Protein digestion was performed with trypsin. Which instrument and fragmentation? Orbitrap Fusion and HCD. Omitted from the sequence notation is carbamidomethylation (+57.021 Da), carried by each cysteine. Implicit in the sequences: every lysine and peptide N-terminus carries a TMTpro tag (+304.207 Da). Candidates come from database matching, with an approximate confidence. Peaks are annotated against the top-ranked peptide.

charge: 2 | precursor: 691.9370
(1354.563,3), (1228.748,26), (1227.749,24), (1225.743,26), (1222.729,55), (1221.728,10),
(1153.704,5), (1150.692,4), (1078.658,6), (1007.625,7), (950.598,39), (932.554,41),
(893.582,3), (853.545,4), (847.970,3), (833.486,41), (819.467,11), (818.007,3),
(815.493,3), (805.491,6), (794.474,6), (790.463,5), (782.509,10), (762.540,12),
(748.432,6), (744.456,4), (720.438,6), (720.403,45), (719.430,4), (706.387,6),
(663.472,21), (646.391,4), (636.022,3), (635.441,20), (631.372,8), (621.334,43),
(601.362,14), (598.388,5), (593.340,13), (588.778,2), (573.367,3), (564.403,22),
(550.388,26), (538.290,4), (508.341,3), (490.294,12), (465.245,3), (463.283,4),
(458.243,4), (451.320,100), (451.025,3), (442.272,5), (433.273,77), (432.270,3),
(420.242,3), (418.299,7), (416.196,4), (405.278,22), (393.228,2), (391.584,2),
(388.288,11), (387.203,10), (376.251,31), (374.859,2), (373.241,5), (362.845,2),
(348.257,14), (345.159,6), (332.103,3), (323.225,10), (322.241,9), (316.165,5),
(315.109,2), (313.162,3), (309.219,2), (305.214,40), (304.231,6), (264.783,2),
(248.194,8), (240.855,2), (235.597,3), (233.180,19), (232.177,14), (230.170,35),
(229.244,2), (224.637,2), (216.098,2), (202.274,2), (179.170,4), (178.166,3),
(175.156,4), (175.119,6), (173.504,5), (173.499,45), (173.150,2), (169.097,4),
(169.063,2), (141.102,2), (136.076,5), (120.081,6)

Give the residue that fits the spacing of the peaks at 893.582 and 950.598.
Observed 57.016, residue mass 57.021, matched to glycine (G).

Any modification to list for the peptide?
No modifications to list.

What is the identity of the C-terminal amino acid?
That is lysine (K).

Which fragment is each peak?
m/z 451.320: y1 +K
m/z 550.388: y2 +V
m/z 663.472: y3 +L
m/z 762.540: y4 +V
m/z 893.582: y5 +M
m/z 950.598: y6 +G
m/z 1007.625: y7 +G
m/z 376.251: b1 +A
m/z 433.273: b2 +G
m/z 490.294: b3 +G
m/z 621.334: b4 +M
m/z 720.403: b5 +V
m/z 833.486: b6 +L
m/z 932.554: b7 +V
m/z 348.257: a1
m/z 405.278: a2
m/z 593.340: a4
m/z 805.491: a6
m/z 345.159: GGMV internal
m/z 305.214: tag ion

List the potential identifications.
AGGMVLVK (confidence 99%)

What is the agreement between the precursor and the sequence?
Theory gives m/z 691.9379; the error is then -1.3 ppm.